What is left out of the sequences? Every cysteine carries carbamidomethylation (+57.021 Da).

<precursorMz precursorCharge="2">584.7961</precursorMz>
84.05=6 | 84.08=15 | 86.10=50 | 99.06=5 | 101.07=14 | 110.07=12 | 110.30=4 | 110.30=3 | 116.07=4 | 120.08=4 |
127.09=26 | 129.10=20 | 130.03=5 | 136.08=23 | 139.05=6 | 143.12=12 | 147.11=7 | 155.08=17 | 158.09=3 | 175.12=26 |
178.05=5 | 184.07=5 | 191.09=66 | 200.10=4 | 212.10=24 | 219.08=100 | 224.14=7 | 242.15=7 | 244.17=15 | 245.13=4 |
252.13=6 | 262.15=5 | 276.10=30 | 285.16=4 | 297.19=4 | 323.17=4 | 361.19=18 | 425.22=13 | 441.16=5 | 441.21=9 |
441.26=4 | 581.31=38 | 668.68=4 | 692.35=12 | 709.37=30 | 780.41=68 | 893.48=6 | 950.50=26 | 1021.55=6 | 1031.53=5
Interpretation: M[+15.9949]AGIAQGVYSR [0.99]
Mods: oxidation on M1 | Elemental formula: C49H81N15O16S | Precursor error: +6.0 ppm | Matched intensity: 71% | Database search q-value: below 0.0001 | Protein match: Acyl-CoA dehydrogenase family member 11 (ACAD11, Q709F0) | Protein positions: 316-326 | Species: Homo sapiens | Observed mass: 1167.578 Da | Order not shown by the fragments: G7-V8
Peaks accounted for:
ion	m/z
imm Q-NH3	84.05
imm L/I	86.10
imm Q	101.07
imm Y	136.08
b(2)-CH4SO	155.08
y(1)-NH3	158.09
y(1)	175.12
a(2)	191.09
internal AQ	200.10
b(3)-CH4SO	212.10
b(2)	219.08
internal AGI	242.15
y(2)-NH3	245.13
y(2)	262.15
b(3)	276.10
internal QGV	285.16
y(3)	425.22
y(5)	581.31
y(6)	709.37
y(7)	780.41
y(8)	893.48
y(9)	950.50
y(10)	1021.55

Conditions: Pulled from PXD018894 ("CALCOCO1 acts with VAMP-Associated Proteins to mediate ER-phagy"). This one is from Homo sapiens. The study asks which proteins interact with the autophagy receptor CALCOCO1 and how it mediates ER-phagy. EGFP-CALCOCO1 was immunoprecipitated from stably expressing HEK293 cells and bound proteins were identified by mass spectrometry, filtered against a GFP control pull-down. Experimental condition: strain: Flp-In T-REx HEK293; material: cell lysate; genotype: stable expression of EGFP-CALCOCO1; treatment: bait: EGFP-CALCOCO1; extract: GFP immunoprecipitate. The enzyme used for digestion was trypsin. The fragmentation method was HCD, and the measurements were made on Q Exactive.